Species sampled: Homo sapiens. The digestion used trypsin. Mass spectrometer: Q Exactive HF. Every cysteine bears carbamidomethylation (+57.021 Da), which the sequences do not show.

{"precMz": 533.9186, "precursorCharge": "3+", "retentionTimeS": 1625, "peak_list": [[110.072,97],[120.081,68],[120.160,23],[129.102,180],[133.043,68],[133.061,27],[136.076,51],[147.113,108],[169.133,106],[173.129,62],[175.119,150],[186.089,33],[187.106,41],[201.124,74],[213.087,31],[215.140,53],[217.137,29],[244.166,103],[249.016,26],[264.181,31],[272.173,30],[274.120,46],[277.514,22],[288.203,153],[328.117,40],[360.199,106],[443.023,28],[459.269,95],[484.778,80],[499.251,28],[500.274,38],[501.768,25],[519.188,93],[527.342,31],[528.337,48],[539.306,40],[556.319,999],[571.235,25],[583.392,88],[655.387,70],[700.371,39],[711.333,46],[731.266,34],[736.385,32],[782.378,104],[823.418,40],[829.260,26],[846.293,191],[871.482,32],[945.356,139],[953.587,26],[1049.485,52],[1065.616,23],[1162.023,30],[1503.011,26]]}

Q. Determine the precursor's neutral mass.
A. 1598.734 Da = 3 × (m/z − 1.00728).

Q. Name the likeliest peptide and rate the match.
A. {"DCKDPDDVVPVGQR": "confident"}

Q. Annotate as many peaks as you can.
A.
m/z 556.319: y5
m/z 846.293: b7
m/z 175.119: y1
m/z 945.356: b8
m/z 360.199: y3
m/z 459.269: y4
m/z 519.188: b4
m/z 655.387: y6
m/z 133.043: immonium C(cam)
m/z 731.266: b6
m/z 186.089: internal GQ
m/z 213.087: internal DP
m/z 829.260: b7-NH3

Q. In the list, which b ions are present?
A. b4, b6, b7 and b8.

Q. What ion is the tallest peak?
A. m/z 556.319 = y5; the last 5 residues (PVGQR), charge 1+.

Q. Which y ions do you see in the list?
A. y1, y3, y4, y5 and y6.

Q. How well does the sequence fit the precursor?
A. m/z calculated: 533.9192. Resulting error: -1.2 ppm.